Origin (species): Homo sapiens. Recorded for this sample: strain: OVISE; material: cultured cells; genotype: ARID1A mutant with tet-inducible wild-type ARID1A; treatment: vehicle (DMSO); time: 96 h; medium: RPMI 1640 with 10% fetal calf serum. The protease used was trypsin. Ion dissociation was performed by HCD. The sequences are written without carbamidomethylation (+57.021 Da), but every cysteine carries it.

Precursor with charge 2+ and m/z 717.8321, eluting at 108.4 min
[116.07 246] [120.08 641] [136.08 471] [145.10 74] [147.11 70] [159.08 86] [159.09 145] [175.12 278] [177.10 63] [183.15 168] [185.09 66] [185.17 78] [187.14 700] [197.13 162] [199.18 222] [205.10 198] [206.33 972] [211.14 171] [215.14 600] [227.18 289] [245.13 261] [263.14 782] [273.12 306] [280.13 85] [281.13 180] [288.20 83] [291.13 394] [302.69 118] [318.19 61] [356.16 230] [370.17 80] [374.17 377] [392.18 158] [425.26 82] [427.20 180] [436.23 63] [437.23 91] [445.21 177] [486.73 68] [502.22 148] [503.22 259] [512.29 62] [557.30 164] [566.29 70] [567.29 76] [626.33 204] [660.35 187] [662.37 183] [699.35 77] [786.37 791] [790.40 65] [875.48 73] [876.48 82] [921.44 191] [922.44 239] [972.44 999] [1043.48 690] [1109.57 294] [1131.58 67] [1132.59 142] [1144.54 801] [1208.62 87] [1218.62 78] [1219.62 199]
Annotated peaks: a1 116.07 | immonium F 120.08 | immonium W 159.09 | y1 175.12 | a2 263.14 | b2-H2O 273.12 | y2 288.20 | b2 291.13 | b3-H2O 374.17 | b3 392.18 | y3 425.26 | b4-H2O 445.21 | y7++ 486.73 | y4 512.29 | y5 626.33 | y6 786.37 | y7 972.44 | y8 1043.48 | y9 1144.54
Proposed peptide: (ac)-TFTAWCNSHLR
Match confidence: high, 99%
Calculated mass: 1433.6510 Da
Neutral mass: 1433.650 Da